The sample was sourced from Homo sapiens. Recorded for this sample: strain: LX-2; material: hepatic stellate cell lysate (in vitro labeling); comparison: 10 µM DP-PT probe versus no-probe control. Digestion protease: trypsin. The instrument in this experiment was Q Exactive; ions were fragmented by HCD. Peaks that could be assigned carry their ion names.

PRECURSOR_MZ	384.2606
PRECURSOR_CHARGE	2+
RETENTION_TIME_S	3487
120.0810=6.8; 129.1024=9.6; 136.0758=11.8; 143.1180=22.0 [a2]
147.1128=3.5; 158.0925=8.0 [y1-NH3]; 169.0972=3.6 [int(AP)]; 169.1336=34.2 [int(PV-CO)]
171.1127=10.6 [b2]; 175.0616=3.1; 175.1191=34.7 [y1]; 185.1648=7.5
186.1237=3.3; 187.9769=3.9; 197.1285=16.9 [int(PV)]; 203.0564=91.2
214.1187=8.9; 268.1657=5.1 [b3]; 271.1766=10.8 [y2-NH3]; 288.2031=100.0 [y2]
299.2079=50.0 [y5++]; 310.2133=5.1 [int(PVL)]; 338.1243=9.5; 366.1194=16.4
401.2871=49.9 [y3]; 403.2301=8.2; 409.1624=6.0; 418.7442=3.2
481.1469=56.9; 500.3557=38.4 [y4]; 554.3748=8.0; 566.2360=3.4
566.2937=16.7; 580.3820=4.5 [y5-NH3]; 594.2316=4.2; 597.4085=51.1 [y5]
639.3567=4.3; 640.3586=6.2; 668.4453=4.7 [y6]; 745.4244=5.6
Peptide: VAPVLIR, very high
PTMs: none
Calculated monoisotopic mass: 766.5065 Da
Matched intensity: 60%
Cleavages seen: 6 of 6
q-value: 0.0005
Stretches of unproven order: none